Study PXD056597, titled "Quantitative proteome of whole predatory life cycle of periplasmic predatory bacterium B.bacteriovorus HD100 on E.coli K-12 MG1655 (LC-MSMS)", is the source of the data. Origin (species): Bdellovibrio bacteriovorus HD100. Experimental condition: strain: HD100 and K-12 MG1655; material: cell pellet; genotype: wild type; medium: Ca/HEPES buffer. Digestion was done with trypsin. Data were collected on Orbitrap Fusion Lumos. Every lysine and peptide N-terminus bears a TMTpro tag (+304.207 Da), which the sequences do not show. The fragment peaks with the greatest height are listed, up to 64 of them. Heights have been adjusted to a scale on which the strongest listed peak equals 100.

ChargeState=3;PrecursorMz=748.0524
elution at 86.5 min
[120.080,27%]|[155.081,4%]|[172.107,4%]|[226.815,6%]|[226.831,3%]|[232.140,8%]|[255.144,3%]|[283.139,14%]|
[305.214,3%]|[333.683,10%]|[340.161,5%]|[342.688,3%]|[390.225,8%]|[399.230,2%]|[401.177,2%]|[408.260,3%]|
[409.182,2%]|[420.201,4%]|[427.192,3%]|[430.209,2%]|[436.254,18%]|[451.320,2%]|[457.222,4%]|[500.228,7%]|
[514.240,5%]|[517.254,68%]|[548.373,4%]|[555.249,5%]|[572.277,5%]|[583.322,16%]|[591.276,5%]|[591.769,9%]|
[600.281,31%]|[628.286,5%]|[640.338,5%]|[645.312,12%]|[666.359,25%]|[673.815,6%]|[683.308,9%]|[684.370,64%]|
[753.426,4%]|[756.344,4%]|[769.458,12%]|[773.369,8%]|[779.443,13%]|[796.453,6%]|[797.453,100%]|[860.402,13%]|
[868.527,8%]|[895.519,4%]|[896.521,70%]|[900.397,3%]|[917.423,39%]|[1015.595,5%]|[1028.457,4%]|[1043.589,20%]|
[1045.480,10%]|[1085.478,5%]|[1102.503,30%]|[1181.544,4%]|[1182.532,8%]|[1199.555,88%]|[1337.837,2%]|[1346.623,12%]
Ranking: {"MFTLVFPGQGSQQPGMGR": "99%"}
Molecular formula: C93[13C]7H157N25[15N]2O27S2; Theoretical neutral mass: 2241.1359 Da; Mass error: -0.2 ppm; Matched intensity: 90%; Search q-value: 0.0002; Protein: Malonyl CoA-acyl carrier protein transacylase (fabD, Q6MLJ6); Organism: Bdellovibrio bacteriovorus
Identified fragments: 797.453 b4 | 1199.555 y12 | 896.521 b5 | 517.254 y5 | 684.370 b3 | 917.423 y9 | 600.281 y12++ | 1102.503 y11 | 120.080 F immonium | 666.359 b3-H2O | 1043.589 b6 | 436.254 b1 | 583.322 b2 | 283.139 int. PGQ | 779.443 b4-H2O | 860.402 y8 | 645.312 y6 | 1346.623 y13 | 769.458 a4 | 1045.480 y10 | 591.769 y12-NH3++ | 868.527 a5 | 773.369 y7 | 232.140 y2 | 1182.532 y12-NH3 | 500.228 y5-NH3 | 673.815 y13++ | 1015.595 a6 | 628.286 y6-NH3 | 340.161 int. PGQG | 591.276 y12-H2O++ | 555.249 int. PGQGSQ | 514.240 y10-H2O++ | 1085.478 y11-NH3 | 420.201 y4 | 155.081 int. PG | 1028.457 y10-NH3 | 1181.544 y12-H2O | 756.344 y7-NH3 | 408.260 a1 | 305.214 intact tag | 427.192 int. PGQGS | 900.397 y9-NH3 | 401.177 int. QGSQ | 430.209 int. FPGQ